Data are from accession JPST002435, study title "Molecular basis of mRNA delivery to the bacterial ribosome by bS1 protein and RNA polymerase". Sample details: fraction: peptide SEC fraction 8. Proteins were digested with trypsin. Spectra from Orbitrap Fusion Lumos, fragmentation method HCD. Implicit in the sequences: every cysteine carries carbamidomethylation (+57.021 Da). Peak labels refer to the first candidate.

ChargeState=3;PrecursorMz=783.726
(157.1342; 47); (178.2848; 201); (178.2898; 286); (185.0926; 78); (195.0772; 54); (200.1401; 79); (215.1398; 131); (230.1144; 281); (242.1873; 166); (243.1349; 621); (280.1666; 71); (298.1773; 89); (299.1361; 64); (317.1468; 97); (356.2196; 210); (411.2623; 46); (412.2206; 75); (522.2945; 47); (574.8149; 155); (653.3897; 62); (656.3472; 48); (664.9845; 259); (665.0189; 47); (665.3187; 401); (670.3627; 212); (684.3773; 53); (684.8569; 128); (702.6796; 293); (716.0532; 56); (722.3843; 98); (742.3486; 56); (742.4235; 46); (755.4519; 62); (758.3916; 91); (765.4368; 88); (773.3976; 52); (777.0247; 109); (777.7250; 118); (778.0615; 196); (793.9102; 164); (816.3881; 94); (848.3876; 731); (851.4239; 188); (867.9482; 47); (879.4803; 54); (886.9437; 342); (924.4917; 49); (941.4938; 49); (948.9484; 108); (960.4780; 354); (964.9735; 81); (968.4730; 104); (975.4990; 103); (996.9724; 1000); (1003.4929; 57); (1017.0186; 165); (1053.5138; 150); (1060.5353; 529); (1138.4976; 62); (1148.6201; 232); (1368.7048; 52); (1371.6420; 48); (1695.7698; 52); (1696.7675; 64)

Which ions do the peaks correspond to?
742.4235: y7 | 879.4803: y8 | 1148.6201: y11 | 574.8149: y11++ | 656.3472: y12++ | 1368.7048: y13 | 684.8569: y13++ | 758.3916: y14++ | 793.9102: y15++ | 851.4239: y16++ | 886.9437: y17++ | 960.4780: y18++ | 1017.0186: y19++ | 1060.5353: y20++ | 230.1144: b2 | 317.1468: b3 | 299.1361: b3-H2O | 412.2206: b4-H2O | 816.3881: b8-H2O | 777.7250: precursor-H2O+++ | 778.0615: precursor-H2O+++ M+1

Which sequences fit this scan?
TQSLFAN[Deamidated]AFGYPATHTIQAPGR
P(correct): 99%

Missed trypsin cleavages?
No, none.

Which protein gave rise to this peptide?
Galactokinase (galK, P0A6T4), residues 7 to 28.

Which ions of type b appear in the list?
b2 and b3.

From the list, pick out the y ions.
y7, y8, y11, y12, y13, y14, y15, y16, y17, y18, y19 and y20.